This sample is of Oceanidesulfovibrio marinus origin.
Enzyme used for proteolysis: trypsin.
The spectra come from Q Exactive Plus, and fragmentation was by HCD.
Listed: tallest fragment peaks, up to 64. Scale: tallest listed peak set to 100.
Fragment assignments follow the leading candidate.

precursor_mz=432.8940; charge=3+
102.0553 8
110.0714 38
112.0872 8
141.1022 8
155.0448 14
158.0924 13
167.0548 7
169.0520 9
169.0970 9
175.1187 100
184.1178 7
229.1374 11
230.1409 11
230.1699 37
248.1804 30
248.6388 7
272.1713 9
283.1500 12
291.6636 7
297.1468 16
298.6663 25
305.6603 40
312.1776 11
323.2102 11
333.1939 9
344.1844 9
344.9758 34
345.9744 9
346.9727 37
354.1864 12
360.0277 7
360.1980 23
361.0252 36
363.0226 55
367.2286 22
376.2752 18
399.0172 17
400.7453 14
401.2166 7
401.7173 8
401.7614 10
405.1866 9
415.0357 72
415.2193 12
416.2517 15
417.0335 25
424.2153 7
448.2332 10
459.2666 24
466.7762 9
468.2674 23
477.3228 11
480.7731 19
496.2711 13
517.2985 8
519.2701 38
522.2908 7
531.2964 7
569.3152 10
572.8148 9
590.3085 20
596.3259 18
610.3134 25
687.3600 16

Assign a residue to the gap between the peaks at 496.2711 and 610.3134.
The spacing comes out at 114.0423. That corresponds to asparagine (N), residue mass 114.0429.

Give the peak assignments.
175.1187: y1, 305.6603: b3^2, 519.2701: y4, 110.0714: imm(H), 230.1699: cleaved tag, 610.3134: b3, 367.2286: b1, 590.3085: y5, 297.1468: b3-NH3^2, 687.3600: y6, 496.2711: b2, 158.0924: y1-NH3, 354.1864: b4^2, 448.2332: y3, 344.1844: y6^2, 102.0553: imm(E), 112.0872: imm(R-NH3), 248.6388: b2^2, 184.1178: b1^2

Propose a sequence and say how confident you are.
(+229.16)-HENPAALC(+57.02)R
Match probability: 0.99

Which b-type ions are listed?
b1, b2, b3 and b4.

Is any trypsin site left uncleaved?
None were missed.

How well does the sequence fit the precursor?
The theoretical value, m/z 432.8942, yields a relative error of -0.4 ppm.

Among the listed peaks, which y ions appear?
y1, y3, y4, y5 and y6.